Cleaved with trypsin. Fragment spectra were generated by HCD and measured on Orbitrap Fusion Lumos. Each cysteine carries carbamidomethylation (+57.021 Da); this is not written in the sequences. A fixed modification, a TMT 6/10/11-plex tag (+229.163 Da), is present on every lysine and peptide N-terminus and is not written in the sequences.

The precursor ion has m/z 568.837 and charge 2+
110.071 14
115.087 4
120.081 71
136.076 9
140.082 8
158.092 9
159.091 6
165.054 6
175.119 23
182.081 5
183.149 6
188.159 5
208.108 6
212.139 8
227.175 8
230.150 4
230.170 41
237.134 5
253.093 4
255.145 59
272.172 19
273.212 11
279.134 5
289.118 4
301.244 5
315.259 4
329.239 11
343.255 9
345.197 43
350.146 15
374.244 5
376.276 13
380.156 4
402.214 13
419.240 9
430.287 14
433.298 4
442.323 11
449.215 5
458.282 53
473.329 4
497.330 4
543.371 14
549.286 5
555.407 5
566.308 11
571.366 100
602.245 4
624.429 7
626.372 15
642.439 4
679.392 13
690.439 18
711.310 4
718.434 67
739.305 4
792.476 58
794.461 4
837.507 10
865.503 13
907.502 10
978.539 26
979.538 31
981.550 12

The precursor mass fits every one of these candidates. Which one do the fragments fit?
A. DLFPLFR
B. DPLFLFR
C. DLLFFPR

C, DLLFFPR. Matched b and y ions stand at 5 for A, 3 for B and 11 for C.

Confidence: very high
Peak identities:
mz,ion
120.081,imm. F
158.092,y1-NH3
175.119,y1
227.175,internal-LL
230.170,whole tag
255.145,y2-NH3
272.172,y2
345.197,b1
374.244,internal-LLF
402.214,y3-NH3
419.240,y3
430.287,a2
458.282,b2
543.371,a3
549.286,y4-NH3
566.308,y4
571.366,b3
679.392,y5
690.439,a4
718.434,b4
792.476,y6
837.507,a5
865.503,b5